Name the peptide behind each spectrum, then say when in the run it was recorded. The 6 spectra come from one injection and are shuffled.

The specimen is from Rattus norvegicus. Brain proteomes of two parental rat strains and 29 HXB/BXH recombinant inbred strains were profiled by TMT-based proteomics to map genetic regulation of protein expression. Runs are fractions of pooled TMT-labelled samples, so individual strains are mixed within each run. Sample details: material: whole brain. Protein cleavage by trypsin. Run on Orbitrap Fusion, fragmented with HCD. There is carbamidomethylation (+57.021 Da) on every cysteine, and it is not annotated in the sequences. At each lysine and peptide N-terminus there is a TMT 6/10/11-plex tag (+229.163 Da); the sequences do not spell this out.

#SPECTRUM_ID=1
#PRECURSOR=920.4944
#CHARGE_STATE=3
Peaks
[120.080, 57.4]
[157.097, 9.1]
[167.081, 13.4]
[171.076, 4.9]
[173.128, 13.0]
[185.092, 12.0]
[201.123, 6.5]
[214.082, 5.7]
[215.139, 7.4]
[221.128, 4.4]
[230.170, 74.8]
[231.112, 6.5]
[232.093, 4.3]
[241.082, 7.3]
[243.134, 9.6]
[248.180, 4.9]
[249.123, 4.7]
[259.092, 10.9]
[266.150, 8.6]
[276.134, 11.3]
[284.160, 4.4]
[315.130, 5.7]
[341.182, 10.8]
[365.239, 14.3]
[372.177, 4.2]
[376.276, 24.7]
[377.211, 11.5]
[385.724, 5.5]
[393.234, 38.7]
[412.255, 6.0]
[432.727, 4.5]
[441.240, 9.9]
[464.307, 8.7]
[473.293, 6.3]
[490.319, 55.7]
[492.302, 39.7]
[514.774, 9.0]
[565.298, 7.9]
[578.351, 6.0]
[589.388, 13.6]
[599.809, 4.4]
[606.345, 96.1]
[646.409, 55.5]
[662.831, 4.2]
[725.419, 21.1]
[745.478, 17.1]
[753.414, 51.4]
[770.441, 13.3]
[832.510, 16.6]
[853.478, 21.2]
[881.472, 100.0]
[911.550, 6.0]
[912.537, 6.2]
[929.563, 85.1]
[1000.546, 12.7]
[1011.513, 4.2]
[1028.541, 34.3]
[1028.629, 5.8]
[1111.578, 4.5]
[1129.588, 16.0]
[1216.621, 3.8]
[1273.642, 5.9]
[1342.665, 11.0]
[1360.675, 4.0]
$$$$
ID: YVNFQFTSGSLEEVPSVGVNK
Confidence: confident, 99%
Peak annotations:
120.08 imm F
157.10 internal VG
167.08 internal PS-H2O
173.13 internal SL-CO
185.09 internal PS
201.12 internal SL
214.08 internal SGS-H2O
215.14 internal LE-CO
221.13 internal FT-CO
230.17 whole tag
231.11 internal FT-H2O
232.09 internal SGS
241.08 internal EE-H2O
243.13 internal LE
249.12 internal FT
259.09 internal EE
266.15 internal VPS-H2O
276.13 internal FQ
284.16 internal VPS
341.18 internal PSVG
365.24 a1
372.18 internal LEE
376.28 y1
393.23 b1
464.31 a2
473.29 y2-NH3
490.32 y2
492.30 b2
578.35 a3
589.39 y3
606.35 b3
646.41 y4
725.42 a4
745.48 y5
753.41 b4
832.51 y6
853.48 a5
881.47 b5
911.55 y7-H2O
912.54 y7-NH3
929.56 y7
1000.55 a6
1011.51 b6-NH3
1028.54 b6
1028.63 y8
1111.58 b7-H2O
1129.59 b7
1216.62 b8
1273.64 b9
1342.67 b10-H2O
1360.68 b10
Retention time: 53.7 min

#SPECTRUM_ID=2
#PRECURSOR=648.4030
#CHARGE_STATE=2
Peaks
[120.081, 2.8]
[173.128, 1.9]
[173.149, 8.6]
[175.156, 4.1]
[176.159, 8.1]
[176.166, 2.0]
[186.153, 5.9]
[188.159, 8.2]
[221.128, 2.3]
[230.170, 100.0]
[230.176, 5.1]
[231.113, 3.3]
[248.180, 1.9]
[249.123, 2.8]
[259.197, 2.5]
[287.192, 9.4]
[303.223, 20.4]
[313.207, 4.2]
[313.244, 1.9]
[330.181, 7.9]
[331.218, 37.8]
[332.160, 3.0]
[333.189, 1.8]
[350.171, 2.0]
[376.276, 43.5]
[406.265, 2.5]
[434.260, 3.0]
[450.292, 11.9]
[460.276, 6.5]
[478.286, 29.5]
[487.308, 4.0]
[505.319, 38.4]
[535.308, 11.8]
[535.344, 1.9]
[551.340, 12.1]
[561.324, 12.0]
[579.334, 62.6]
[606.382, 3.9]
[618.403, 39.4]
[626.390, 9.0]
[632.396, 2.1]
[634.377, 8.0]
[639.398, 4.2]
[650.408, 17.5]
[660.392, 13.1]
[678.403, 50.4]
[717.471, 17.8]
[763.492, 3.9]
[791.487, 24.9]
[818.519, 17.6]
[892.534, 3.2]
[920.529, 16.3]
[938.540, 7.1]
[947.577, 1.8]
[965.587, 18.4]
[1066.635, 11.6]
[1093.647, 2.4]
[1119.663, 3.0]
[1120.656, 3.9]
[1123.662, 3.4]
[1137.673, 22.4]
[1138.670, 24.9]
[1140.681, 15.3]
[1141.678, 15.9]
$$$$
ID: TFTVIEK
Confidence: confident, 99%
Peak annotations:
120.08 imm F
221.13 internal FT-CO
230.17 whole tag
231.11 internal FT-H2O
249.12 internal FT
303.22 a1
331.22 b1
376.28 y1
450.29 a2
460.28 b2-H2O
478.29 b2
487.31 y2-H2O
505.32 y2
551.34 a3
561.32 b3-H2O
579.33 b3
618.40 y3
639.40 prec-H2O^2
650.41 a4
660.39 b4-H2O
678.40 b4
717.47 y4
763.49 a5
791.49 b5
818.52 y5
892.53 a6
920.53 b6
947.58 y6-H2O
965.59 y6
Retention time: 33.8 min

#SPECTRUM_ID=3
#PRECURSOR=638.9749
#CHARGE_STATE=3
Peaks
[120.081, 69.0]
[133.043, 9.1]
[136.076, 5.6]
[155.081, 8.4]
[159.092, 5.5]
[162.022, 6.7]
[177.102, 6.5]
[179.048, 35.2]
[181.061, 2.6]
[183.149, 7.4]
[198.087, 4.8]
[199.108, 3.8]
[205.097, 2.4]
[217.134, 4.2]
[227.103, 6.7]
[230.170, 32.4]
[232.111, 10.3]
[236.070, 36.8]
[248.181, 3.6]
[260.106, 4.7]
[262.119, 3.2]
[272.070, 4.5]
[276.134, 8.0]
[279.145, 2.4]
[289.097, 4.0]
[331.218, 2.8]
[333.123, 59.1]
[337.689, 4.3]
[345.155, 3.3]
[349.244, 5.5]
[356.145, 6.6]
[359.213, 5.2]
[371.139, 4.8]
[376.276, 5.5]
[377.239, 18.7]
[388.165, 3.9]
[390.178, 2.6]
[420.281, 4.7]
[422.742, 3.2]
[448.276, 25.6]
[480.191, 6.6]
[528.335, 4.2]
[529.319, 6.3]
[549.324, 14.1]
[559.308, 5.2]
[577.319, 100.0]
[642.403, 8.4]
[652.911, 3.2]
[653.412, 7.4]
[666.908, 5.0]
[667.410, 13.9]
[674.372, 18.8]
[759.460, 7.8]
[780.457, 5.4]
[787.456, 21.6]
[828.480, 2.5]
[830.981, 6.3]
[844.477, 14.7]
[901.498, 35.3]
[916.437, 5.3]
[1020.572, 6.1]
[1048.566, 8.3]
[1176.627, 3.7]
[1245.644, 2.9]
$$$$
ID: FAEPIGGFQCVFPGC
Confidence: confident, 99%
Peak annotations:
120.08 imm F
133.04 imm C(cam)
155.08 internal PG
177.10 internal GF-CO
179.05 y1
199.11 internal EP-CO
205.10 internal GF
227.10 internal EP
230.17 whole tag
232.11 internal CV-CO
236.07 y2
260.11 internal CV
262.12 internal GGF
276.13 internal FQ
289.10 internal QC
333.12 y3
349.24 a1
377.24 b1
388.17 internal QCV
390.18 internal GGFQ
420.28 a2
448.28 b2
480.19 y4
549.32 a3
559.31 b3-H2O
577.32 b3
674.37 b4
759.46 a5
787.46 b5
844.48 b6
901.50 b7
1020.57 a8
1048.57 b8
1176.63 b9
Retention time: 61.5 min

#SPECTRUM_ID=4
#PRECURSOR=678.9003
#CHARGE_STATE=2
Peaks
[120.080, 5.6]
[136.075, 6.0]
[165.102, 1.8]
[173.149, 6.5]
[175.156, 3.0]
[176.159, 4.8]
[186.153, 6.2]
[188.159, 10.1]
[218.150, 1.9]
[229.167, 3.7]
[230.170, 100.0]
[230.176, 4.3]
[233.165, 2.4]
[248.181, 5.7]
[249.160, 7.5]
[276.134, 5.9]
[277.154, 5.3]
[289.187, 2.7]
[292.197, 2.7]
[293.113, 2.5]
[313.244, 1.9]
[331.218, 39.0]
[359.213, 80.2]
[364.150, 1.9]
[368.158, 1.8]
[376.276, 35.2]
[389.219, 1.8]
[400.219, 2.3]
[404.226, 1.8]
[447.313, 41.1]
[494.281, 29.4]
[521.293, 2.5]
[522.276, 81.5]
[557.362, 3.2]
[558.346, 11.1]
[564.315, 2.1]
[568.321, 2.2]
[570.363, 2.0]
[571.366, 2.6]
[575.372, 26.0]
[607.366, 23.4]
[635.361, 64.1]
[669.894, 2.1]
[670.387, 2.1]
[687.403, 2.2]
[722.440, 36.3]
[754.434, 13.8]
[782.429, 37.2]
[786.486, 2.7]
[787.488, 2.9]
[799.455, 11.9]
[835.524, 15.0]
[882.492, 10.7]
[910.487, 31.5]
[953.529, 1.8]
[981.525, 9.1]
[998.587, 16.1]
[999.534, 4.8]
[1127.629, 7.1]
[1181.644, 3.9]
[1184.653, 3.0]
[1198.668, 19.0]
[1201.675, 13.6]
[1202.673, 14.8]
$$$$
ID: EYLFQAK
Confidence: confident, 99%
Peak annotations:
120.08 imm F
136.08 imm Y
230.17 whole tag
249.16 internal YL-CO
276.13 internal FQ
277.15 internal YL
331.22 a1
359.21 b1
376.28 y1
389.22 internal LFQ
447.31 y2
494.28 a2
522.28 b2
557.36 y3-H2O
558.35 y3-NH3
575.37 y3
607.37 a3
635.36 b3
669.89 prec-H2O^2
670.39 prec-NH3^2
722.44 y4
754.43 a4
782.43 b4
835.52 y5
882.49 a5
910.49 b5
953.53 a6
981.53 b6
998.59 y6
Retention time: 35.3 min

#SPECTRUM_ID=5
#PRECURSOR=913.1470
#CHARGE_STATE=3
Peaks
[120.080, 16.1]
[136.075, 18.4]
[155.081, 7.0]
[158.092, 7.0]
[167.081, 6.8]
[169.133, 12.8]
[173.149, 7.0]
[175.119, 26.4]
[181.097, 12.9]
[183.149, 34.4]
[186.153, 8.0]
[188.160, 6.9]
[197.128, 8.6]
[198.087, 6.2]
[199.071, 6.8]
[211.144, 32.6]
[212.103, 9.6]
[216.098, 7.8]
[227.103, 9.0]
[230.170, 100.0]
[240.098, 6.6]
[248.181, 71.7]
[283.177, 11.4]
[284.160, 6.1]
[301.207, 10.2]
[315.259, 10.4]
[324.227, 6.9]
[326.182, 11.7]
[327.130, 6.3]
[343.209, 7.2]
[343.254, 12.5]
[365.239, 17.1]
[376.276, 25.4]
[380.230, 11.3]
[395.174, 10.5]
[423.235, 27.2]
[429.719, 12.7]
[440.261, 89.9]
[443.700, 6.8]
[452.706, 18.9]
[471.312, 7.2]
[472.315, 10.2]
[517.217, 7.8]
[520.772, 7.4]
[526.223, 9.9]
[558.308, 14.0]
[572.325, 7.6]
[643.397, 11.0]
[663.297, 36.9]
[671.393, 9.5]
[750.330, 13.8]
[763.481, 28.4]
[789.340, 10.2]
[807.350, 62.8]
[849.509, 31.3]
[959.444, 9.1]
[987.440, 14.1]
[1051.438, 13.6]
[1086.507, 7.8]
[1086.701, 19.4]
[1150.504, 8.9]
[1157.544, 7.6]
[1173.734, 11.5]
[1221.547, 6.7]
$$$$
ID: ASCDSGPM[Oxidation]VASQQSPLLPLIPPAR
Confidence: confident, 99%
Peak annotations:
158.09 y1-NH3
175.12 y1
230.17 whole tag
301.21 b1
324.23 internal PLL
326.18 y3-NH3
343.21 y3
423.24 y4-NH3
440.26 y4
663.30 b4
750.33 b5
763.48 y7
789.34 b6-H2O
807.35 b6
987.44 b8-CH4SO
1051.44 b8
1086.51 b9-CH4SO
1086.70 y10
1150.50 b9
1157.54 b10-CH4SO
1173.73 y11
1221.55 b10
Retention time: 47.0 min

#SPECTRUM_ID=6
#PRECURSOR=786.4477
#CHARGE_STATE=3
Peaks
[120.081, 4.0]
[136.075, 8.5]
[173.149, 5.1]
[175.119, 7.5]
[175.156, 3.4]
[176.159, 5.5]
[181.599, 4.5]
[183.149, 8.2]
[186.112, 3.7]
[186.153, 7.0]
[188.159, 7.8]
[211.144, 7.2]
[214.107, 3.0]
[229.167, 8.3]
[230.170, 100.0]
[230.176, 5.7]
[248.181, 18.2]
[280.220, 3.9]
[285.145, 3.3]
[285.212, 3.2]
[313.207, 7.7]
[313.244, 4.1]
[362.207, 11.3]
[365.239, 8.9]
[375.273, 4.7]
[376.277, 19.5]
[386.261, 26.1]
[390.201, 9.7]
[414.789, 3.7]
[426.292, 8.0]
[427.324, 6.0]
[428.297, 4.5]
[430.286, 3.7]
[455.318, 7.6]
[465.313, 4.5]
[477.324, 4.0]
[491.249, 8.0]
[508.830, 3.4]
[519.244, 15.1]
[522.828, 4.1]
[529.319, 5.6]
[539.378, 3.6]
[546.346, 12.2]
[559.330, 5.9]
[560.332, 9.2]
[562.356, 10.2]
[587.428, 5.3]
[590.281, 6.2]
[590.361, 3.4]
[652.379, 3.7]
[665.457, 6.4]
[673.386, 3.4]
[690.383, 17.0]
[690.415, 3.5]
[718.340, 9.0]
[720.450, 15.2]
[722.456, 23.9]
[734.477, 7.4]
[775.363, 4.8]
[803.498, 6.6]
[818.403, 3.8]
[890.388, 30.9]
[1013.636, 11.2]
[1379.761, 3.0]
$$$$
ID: CEAQGDPKPLIQWK
Confidence: confident, 99%
Peak annotations:
230.17 whole tag
362.21 a1
376.28 y1
390.20 b1
491.25 a2
519.24 b2
562.36 y2
590.28 b3
665.46 internal PKPL
673.39 y3-NH3
690.42 y3
718.34 b4
734.48 y8^2
775.36 b5
803.50 y4
890.39 b6
1013.64 y6
Retention time: 36.7 min